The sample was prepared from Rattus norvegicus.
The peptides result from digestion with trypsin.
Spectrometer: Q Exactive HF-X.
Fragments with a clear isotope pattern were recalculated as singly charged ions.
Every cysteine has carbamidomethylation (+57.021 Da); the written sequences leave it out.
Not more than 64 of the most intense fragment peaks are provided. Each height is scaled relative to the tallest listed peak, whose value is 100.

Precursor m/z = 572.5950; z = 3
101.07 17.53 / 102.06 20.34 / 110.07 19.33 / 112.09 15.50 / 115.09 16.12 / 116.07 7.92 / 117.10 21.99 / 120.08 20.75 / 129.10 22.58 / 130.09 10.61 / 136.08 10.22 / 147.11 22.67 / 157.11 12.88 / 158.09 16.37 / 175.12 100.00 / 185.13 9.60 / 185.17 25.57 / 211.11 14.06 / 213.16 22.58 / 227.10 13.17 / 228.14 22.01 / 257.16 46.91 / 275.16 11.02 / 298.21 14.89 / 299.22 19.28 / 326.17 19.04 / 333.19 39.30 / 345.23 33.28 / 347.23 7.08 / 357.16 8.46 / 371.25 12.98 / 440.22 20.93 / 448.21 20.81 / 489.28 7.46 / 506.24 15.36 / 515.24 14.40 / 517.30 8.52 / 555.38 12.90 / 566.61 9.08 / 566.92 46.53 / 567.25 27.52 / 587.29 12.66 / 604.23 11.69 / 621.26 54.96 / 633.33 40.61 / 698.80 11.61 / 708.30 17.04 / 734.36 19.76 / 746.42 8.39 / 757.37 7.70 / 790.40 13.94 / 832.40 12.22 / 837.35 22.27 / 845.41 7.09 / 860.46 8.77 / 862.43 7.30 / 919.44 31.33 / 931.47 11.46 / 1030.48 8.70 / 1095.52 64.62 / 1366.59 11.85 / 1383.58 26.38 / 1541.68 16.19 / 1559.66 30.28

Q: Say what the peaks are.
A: y1 +R = 175.12, y3 +AS = 333.19, y4 +D = 448.21, y7++ +QFR = 440.22, y9 +SE = 1095.52, y12++ +GED = 698.80, y13 +Y = 1559.66, b4 = 506.24, b5 +D = 621.26, b6 +S = 708.30, b7 +E = 837.35, b11 = 1383.58, b13 +AS = 1541.68, y1-H2O = 157.11, y1-NH3 = 158.09, y5-NH3 = 587.29, y6-NH3 = 734.36, y7-NH3 = 862.43, b5-NH3 = 604.23, b11-NH3 = 1366.59, p-NH3+++ = 566.92, imm. Q = 101.07, imm. E = 102.06, imm. R-NH3 = 112.09, imm. F = 120.08, imm. Y = 136.08

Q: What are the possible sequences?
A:
1. RYGEDSEQFRDASR | high

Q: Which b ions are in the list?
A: b4, b5, b6, b7, b11 and b13.

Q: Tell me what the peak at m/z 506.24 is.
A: The peak at m/z 506.24 is assigned to b4, which represents the first 4 residues (RYGE), charge 1+.

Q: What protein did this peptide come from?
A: Renin receptor (Atp6ap2, Q6AXS4), residues 226 to 239.

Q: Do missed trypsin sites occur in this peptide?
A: Missed sites: 2, after R1 and R10.